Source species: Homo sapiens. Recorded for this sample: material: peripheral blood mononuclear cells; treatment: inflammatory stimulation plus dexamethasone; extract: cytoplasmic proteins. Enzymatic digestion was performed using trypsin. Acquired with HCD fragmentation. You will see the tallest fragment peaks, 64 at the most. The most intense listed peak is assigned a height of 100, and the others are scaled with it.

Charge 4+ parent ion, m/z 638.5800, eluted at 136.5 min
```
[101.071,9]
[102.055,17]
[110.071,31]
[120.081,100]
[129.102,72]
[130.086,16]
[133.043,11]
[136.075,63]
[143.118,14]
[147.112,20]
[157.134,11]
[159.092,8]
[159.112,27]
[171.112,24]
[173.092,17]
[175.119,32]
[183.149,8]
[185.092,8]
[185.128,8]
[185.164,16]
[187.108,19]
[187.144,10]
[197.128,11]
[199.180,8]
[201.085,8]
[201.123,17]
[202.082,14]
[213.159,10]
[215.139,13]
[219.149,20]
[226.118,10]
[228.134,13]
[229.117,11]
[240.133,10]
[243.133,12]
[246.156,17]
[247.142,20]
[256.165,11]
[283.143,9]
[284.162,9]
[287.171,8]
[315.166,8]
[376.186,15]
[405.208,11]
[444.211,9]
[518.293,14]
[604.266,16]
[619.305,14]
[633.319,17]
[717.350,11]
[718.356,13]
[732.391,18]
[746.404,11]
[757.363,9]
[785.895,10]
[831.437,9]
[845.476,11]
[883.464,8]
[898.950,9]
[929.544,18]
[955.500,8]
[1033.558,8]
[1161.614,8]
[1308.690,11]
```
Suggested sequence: VSGGLEVLAEKC(+57.02)PNLTHLN(+0.98)LSGNK, probable
Molecular formula: C109H183N31O37S
Cleavages seen: 10 of 23
Protein: Acidic leucine-rich nuclear phosphoprotein 32 family member A (ANP32A, P39687)
Position in protein: 76-99
Protein's organism: Homo sapiens
Measured neutral mass: 2550.291 Da
Residues whose order the peaks leave open: V1-S2, G3-L8, A9-E10, K11-C12, P13-T16, S21-N23
Peak annotations: 129.102: y1-H2O | 110.071: H immonium | 159.112: a2 | 147.112: y1 | 187.108: b2 | 633.319: y6 | 102.055: E immonium | 130.086: y1-NH3 | 518.293: y5 | 202.082: int(SGG) | 228.134: int(GGL) | 405.208: y4 | 133.043: C(cam) immonium | 1308.690: y12 | 746.404: y7 | 226.118: b3-H2O | 898.950: y16 2+ | 283.143: b4-H2O | 955.500: b10 | 315.166: int(SGGL) | 883.464: y8